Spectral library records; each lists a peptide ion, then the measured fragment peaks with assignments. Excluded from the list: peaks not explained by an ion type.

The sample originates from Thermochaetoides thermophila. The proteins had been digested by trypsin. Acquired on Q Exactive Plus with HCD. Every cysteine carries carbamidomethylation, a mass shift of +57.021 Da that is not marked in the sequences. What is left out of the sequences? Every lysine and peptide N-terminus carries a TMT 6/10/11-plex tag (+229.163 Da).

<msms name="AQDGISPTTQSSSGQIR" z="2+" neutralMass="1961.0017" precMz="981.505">
<mzs>175.119 230.169 273.211 301.206 429.264 544.291 560.314 601.312 686.404 714.396 734.380 773.435 783.418 801.429 862.437 963.487 972.499 972.998 999.528 1100.577 1161.583 1228.631 1248.616 1361.696 1418.719 1533.745 1661.808 1662.805</mzs>
<intensities>0.24 0.29 0.16 0.31 0.18 1.00 0.07 0.21 0.26 0.44 0.12 0.06 0.08 0.44 0.10 0.09 0.32 0.46 0.09 0.09 0.55 0.08 0.42 0.07 0.68 0.14 0.06 0.07</intensities>
<ann>"y1+" "tag ion" "a1+" "b1+" "b2+" "b3+" "y5+" "b4+" "a5+" "b5+" "y7+" "a6+" "b6-H2O+" "b6+" "y8+" "y9+" "p-H2O++" "p-NH3++" "b8+" "b9+" "y11+" "b10+" "y12+" "y13+" "y14+" "y15+" "y16+" "y16+ M+1"</ann>
</msms>
Certainty: 99%